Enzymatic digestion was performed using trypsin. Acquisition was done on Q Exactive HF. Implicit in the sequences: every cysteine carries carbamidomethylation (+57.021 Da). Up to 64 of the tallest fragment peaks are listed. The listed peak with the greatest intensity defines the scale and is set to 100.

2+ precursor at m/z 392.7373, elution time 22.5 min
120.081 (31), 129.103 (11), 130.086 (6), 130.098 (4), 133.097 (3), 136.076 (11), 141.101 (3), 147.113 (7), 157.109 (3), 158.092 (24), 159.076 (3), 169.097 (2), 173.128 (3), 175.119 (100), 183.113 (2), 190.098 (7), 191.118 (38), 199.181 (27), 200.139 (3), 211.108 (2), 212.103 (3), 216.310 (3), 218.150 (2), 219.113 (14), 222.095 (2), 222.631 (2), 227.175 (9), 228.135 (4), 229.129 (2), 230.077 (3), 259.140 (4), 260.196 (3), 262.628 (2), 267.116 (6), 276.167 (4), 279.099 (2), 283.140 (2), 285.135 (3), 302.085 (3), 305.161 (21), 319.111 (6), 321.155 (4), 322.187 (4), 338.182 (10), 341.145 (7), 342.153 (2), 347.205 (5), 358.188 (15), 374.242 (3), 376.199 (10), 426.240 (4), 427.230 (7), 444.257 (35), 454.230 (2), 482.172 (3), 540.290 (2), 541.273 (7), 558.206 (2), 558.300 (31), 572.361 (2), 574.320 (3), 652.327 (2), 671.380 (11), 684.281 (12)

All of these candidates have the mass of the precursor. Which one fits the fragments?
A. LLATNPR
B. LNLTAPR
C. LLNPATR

The answer is LLNPATR, option C. Totals of matched b and y ions: 4 for A, 5 for B and 8 for C.

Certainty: confident, 99%
Ion assignments: 175.119 (y1), 444.257 (y4), 558.300 (y5), 199.181 (a2), 158.092 (y1-17), 671.380 (y6), 227.175 (b2), 541.273 (y5-17), 427.230 (y4-17), 347.205 (y3), 259.140 (y2-17), 228.135 (internal LN), 276.167 (y2), 200.139 (internal LN-28), 212.103 (internal NP), 141.101 (internal PA-28), 157.109 (y1-18), 222.631 (y4(2+)), 169.097 (internal PA), 540.290 (y5-18), 283.140 (internal NPA)